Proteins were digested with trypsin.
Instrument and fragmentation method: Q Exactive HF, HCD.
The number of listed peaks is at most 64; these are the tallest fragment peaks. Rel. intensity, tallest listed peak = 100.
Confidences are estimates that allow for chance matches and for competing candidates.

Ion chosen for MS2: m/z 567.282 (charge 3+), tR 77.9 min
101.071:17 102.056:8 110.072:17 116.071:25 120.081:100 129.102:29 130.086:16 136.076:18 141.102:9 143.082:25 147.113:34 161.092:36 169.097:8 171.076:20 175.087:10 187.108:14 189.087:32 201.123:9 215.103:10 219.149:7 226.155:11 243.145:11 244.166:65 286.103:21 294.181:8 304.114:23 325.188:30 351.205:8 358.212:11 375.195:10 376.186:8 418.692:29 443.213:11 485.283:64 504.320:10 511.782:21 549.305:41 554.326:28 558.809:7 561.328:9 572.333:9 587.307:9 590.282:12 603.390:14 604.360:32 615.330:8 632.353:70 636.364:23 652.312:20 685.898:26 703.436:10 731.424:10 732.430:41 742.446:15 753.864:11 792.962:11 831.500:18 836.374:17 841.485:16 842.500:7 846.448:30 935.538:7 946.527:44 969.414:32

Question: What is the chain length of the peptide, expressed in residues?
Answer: 14 residues.

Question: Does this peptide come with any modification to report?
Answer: Modified: yes (oxidation on W8).

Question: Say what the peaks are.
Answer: 101.071: immonium Q; 120.081: immonium F; 129.102: y1-H2O; 130.086: y1-NH3; 147.113: y1; 243.145: b4^2; 294.181: y2; 351.205: y3; 418.692: y7-H2O^2; 485.283: b4; 549.305: y5; 604.360: a5; 615.330: b5-NH3; 632.353: b5; 652.312: y6; 731.424: b6; 836.374: y7-H2O; 846.448: b7; 969.414: y8

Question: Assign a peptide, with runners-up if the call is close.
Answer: RSIQFVDW[Oxidation]CPTGFK
P(correct): 0.90

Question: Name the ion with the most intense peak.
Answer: The annotation at m/z 120.081 is immonium F, which stands for the immonium ion of phenylalanine.

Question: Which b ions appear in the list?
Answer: b4, b5, b6 and b7.